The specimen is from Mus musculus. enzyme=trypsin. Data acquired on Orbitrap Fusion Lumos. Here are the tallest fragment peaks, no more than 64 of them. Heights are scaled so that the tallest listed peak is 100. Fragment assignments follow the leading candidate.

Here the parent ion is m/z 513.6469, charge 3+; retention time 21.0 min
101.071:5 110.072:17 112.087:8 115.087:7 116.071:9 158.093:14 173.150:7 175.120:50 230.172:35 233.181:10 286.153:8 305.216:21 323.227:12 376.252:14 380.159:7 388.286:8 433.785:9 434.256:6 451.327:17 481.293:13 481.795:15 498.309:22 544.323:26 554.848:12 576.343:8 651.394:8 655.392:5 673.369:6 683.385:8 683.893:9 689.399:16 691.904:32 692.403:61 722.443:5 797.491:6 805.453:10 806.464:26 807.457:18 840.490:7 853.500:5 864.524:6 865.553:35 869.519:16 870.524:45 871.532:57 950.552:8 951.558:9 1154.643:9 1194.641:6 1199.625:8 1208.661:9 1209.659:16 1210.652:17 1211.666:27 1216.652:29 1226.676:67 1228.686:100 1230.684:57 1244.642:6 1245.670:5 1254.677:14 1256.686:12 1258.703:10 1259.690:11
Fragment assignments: 175.120 = y1, 544.323 = y4, 673.369 = y5, 434.256 = b1, 433.785 = b2++, 498.309 = b3++, 554.848 = b4++, 158.093 = y1-NH3, 286.153 = y2-NH3, 101.071 = Imm-Q, 112.087 = Imm-R-NH3, 305.216 = tag ion
Sequence: [TMTpro]-EK[TMTpro]ELQQR
Probability: 0.90
Mods: a TMTpro tag on the N-terminus and a TMTpro tag on K2
Formula: C54[13C]14H117N15[15N]4O20
Precursor mass error: +7.5 ppm
Cleavages seen: 5 of 6
Observed mass: 1537.919 Da